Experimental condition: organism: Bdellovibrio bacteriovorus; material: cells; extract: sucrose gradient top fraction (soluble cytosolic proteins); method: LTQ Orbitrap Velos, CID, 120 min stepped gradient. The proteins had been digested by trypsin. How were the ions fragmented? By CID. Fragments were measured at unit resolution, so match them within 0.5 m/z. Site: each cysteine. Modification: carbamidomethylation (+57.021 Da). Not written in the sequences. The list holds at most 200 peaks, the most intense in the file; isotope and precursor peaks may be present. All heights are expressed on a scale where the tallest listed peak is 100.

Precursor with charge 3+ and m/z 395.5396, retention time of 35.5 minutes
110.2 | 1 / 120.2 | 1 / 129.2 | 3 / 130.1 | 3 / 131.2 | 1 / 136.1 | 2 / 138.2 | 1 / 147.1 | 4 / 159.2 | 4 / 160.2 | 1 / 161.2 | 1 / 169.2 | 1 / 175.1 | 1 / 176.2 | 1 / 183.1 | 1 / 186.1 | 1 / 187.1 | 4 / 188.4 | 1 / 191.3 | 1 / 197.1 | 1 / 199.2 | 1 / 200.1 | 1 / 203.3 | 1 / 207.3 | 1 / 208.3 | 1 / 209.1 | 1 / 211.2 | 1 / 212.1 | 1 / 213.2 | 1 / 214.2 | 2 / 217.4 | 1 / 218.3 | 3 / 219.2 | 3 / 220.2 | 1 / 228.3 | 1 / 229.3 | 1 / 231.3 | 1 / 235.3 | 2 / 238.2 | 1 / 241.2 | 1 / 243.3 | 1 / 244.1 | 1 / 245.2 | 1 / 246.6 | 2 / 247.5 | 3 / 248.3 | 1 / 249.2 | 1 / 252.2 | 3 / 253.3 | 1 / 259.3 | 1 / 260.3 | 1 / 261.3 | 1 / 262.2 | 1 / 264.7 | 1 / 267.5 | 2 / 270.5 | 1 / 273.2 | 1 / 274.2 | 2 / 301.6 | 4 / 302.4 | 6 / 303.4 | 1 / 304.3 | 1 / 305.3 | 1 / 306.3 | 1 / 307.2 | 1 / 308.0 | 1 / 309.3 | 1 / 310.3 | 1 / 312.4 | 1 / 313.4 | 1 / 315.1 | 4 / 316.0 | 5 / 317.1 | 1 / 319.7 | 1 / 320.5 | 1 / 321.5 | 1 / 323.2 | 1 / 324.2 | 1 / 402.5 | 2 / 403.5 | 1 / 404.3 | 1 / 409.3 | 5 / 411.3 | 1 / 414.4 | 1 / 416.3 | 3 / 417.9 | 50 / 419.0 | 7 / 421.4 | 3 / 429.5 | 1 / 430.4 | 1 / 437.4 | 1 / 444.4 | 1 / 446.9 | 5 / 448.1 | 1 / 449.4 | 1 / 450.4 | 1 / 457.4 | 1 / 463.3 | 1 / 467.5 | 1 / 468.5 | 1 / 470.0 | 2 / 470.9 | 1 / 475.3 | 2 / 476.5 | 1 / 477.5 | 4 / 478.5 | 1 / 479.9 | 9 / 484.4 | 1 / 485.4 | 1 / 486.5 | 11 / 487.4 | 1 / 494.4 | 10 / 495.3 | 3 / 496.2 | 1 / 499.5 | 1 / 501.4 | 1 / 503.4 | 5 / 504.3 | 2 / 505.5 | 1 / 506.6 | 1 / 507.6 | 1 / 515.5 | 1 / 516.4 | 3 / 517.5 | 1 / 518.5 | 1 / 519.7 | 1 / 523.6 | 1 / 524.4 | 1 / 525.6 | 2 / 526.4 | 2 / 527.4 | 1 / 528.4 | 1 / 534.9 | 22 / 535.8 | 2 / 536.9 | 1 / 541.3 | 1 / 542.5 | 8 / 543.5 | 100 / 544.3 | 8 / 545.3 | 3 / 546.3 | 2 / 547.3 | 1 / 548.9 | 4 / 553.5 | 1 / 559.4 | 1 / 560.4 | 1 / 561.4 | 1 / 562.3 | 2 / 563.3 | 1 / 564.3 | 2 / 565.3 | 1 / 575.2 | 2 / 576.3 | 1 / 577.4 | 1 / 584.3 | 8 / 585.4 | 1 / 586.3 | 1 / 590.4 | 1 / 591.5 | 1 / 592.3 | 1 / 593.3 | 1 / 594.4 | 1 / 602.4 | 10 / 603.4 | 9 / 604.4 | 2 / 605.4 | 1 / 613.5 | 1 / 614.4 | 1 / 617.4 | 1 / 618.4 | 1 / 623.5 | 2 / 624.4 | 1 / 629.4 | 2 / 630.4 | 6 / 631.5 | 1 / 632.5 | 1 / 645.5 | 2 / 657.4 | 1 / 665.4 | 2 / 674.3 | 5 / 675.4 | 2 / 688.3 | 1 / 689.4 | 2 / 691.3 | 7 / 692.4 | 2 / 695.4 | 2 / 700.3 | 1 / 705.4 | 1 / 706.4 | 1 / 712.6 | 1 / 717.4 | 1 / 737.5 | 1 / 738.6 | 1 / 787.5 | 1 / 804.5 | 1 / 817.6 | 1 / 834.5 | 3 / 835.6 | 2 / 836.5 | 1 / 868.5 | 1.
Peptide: VNHPNELYAK (confident)
Elemental formula: C53H81N15O16; Intensity explained: 40%; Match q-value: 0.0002; From protein: Small ribosomal subunit protein bS1 (B9G79_13300, A0A1Z3NDI2); Position in protein: 408-417; Order not fixed by the main ion series: P4-N5, L7-Y8
Peaks accounted for:
  130.1 y1-NH3
  147.1 y1
  218.3 y2
  417.9 y7²⁺
  486.5 y8²⁺
  494.4 y4
  495.3 y4 13C
  543.5 y9²⁺
  562.3 b5
  563.3 b5 13C
  623.5 y5
  624.4 y5 13C
  691.3 b6
  692.4 b6 13C
  834.5 y7
  835.6 y7 13C